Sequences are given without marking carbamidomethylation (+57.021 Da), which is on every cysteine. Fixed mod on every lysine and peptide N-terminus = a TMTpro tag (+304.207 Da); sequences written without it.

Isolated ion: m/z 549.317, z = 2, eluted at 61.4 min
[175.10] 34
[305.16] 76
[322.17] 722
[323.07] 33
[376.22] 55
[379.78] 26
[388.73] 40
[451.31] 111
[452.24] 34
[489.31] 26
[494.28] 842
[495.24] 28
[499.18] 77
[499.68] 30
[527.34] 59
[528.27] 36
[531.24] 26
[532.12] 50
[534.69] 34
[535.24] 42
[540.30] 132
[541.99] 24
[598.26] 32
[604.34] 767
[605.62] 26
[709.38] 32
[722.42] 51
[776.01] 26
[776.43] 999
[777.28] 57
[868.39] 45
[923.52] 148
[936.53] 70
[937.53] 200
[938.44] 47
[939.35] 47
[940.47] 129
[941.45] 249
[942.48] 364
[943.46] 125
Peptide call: ALDTAFR [0.99]
Formula: C43[13C]7H81N11[15N]2O14 | Calculated mass: 1096.6201 Da | Cleavages seen: 5 of 6 | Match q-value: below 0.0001 | Neutral mass: 1096.619 Da | Order not shown by the fragments: T4-A5
Peaks accounted for:
* 175.10 = y1
* 322.17 = y2
* 489.31 = b2
* 494.28 = y4
* 495.24 = y4 iso1
* 540.30 = precursor-H2O^2
* 604.34 = b3
* 722.42 = y6
* 776.43 = b5
* 777.28 = b5 iso1
* 923.52 = b6

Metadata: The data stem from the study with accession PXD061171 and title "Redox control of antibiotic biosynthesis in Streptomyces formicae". The sample derives from Streptomyces formicae. Conditions of this sample: material: whole-cell biomass; medium: SFM agar; time: 5 days growth. The sample was digested using trypsin. MS2 spectra: CID, acquired on Orbitrap Eclipse. The fragment scans are low resolution (about ±0.5 m/z).